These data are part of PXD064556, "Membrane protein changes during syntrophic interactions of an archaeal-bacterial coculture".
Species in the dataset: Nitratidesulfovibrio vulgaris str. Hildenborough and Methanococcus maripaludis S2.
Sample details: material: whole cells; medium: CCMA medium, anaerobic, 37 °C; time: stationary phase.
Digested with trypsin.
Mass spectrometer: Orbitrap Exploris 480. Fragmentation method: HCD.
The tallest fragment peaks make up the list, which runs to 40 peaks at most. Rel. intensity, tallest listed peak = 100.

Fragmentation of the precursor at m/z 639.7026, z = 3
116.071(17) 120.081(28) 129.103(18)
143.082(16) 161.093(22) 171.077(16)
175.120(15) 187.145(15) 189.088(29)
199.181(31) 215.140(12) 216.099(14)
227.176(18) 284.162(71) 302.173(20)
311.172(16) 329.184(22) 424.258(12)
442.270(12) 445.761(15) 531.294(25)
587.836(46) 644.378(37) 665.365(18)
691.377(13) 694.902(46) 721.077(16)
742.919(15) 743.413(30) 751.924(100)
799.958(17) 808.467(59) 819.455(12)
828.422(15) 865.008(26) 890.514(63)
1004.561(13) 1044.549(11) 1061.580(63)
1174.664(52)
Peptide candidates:
#1 STLLNTILGNPKYEVVR (confidence 99%)
PTMs: none
Molecular formula: C86H145N23O26
Monoisotopic mass: 1916.0731 Da
Intensity explained: 87%
Bond coverage: 11 of 16
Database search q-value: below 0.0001
Taxon: Methanococcus maripaludis
Observed mass: 1916.086 Da
Residues the ladder does not order: S1-T2, P11-K12, Y13-V16
Fragment ions: 161.09 (a2); 171.08 (b2-H2O); 175.12 (y1); 187.15 (int(TL-CO)); 189.09 (b2); 199.18 (int(LL-CO)); 215.14 (int(TL)); 216.10 (int(NT)); 227.18 (int(LL)); 284.16 (b3-H2O); 302.17 (b3); 311.17 (int(LNT-H2O)); 329.18 (int(LNT)); 442.27 (int(TLLN)); 445.76 (y7++); 531.29 (y9++); 587.84 (y10++); 644.38 (y11++); 665.37 (y5); 694.90 (y12++); 742.92 (y13-H2O++); 743.41 (y13-NH3++); 751.92 (y13++); 799.96 (y14-NH3++); 808.47 (y14++); 865.01 (y15++); 890.51 (y7); 1004.56 (y8); 1044.55 (y9-NH3); 1061.58 (y9); 1174.66 (y10)